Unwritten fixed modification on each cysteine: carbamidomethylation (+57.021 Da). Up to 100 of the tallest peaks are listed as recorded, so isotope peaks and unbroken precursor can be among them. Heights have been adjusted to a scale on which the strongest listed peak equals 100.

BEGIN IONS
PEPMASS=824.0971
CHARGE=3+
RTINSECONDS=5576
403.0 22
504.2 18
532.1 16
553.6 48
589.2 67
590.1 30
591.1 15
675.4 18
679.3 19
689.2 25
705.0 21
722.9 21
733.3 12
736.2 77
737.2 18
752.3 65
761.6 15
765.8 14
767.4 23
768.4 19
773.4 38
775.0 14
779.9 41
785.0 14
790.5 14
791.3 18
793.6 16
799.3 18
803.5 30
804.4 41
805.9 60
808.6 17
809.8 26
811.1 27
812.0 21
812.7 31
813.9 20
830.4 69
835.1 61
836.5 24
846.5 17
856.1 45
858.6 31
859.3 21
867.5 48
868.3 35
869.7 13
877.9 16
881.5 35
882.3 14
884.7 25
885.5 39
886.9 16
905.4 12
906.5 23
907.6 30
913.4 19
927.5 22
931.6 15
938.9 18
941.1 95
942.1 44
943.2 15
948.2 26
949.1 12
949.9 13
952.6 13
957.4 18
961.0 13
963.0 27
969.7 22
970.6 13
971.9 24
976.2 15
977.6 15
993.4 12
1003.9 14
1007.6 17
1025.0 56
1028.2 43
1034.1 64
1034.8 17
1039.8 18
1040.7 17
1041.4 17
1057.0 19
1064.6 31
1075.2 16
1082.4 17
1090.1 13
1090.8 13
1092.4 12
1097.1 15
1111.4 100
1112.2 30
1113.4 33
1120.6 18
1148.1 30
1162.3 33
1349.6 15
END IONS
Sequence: GHMLADVVAIIGTQDIVFGEIDR picked at isotope +1 (45%)
Labelled peaks: y3+ 403.0, y4+ 532.1, y5+ 589.2, y6+ 736.2, y7+ 835.1, y12+ 1349.6, y12++ 675.4, b10++ 504.2, b15++ 761.6, b17++ 867.5, b18++ 941.1, b20++ 1034.1, b22++ 1148.1, y5+ isotope 590.1, y6+ isotope 737.2

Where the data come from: The peptides result from digestion with trypsin. Fragmentation used: CID. Expect fragment mass errors of up to 0.5 m/z.